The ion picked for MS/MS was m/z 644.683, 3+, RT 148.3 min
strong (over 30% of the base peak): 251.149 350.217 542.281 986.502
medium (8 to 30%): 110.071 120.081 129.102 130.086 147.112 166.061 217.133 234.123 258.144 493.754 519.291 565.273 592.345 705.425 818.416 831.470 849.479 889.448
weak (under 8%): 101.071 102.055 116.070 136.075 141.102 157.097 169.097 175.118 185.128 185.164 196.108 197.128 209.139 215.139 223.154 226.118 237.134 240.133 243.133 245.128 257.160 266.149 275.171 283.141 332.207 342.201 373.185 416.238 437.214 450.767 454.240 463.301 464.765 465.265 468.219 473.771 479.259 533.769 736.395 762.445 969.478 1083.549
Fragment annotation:
* 101.071 = immonium Q
* 102.055 = immonium E
* 110.071 = immonium H
* 120.081 = immonium F
* 129.102 = y1-H2O
* 130.086 = y1-NH3
* 141.102 = internal PA-CO
* 147.112 = y1
* 169.097 = internal PA
* 209.139 = internal HV-CO
* 215.139 = internal IE-CO
* 217.133 = internal PF-CO
* 223.154 = a2
* 226.118 = internal QP
* 237.134 = internal HV
* 243.133 = internal IE
* 245.128 = internal PF
* 251.149 = b2
* 257.160 = y2-H2O
* 258.144 = y2-NH3
* 266.149 = internal PPA
* 275.171 = y2
* 332.207 = b3-H2O
* 342.201 = internal VIE
* 350.217 = b3
* 373.185 = internal QPF
* 416.238 = b8-H2O++
* 437.214 = internal PPAGN
* 463.301 = b4
* 464.765 = b9-H2O++
* 465.265 = b9-H2O++ isotope
* 468.219 = internal PAGNQ
* 473.771 = b9++
* 479.259 = internal HVIE
* 493.754 = y9++
* 519.291 = y4
* 533.769 = y10-NH3++
* 542.281 = y10++
* 565.273 = internal PPAGNQ
* 592.345 = b5
* 705.425 = b6
* 762.445 = b7
* 818.416 = y7
* 831.470 = b8-H2O
* 849.479 = b8
* 889.448 = y8
* 969.478 = y9-NH3
* 986.502 = y9
* 1083.549 = y10
Best candidate: LHVIEIGSPPAGNQPFQK (0.99)
Modified residues: none | Chemical formula: C88H138N24O25 | Theoretical neutral mass: 1931.0265 Da | Protein match: Clathrin heavy chain (bma-chc-1, A0A0H5SLM6) | Protein's organism: Brugia malayi | Observed mass: 1931.027 Da | Order not fixed by the main ion series: L1-H2, G12-Q14, P15-F16

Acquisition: The sample comes from Brugia malayi. The sample: material: whole worms; time: adult male; treatment: PNGase F deglycosylation in 18O water; extract: total tryptic peptides (no enrichment). Protein cleavage by trypsin. Source instrument: Q Exactive.